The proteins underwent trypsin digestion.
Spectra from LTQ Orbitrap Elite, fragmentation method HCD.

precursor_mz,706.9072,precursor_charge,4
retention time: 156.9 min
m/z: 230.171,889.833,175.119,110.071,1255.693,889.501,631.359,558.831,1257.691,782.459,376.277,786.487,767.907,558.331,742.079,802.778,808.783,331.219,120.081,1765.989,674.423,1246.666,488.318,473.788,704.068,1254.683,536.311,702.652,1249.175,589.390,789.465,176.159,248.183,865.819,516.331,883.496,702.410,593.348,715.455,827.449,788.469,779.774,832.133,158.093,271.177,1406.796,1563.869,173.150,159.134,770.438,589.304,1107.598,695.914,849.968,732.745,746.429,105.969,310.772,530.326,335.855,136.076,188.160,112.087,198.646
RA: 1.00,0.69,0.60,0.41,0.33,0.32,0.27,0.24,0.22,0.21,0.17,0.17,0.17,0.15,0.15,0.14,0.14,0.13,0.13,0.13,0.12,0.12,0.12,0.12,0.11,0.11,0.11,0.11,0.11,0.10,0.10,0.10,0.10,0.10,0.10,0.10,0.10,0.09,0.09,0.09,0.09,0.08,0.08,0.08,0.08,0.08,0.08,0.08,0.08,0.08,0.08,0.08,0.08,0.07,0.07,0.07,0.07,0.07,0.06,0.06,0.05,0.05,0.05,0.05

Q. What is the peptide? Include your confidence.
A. [TMT6plex]-TEEK[TMT6plex]ISDSEGFK[TMT6plex]ANLSLLR, high, 99%

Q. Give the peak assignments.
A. 175.119 [y1 +R], 488.318 [y4 +SLL], 715.455 [y6 +NL], 786.487 [y7 +A], 674.423 [y10++ +GFK[TMT6plex]], 782.459 [y12++ +SE], 1765.989 [y14 +SD], 883.496 [y14++], 832.133 [y18+++], 331.219 [b1 +[TMT6plex]-T], 589.304 [b3 +EE], 473.788 [b4++ +K[TMT6plex]], 530.326 [b5++ +I], 631.359 [b7++ +SD], 767.907 [b10++ +SEG], 704.068 [b13+++ +FK[TMT6plex]A], 742.079 [b14+++ +N], 779.774 [b15+++ +L], 808.783 [b16+++ +S], 158.093 [y1-NH3], 271.177 [y2-NH3], 702.410 [precursor-H2O++++], 702.652 [precursor-NH3++++], 112.087 [immonium R-NH3], 120.081 [immonium F], 230.171 [intact tag]

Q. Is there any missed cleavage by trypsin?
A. missed=2; after K4 and K12.

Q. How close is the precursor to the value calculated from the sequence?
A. From the calculated m/z, 706.9060, an error of +1.6 ppm follows.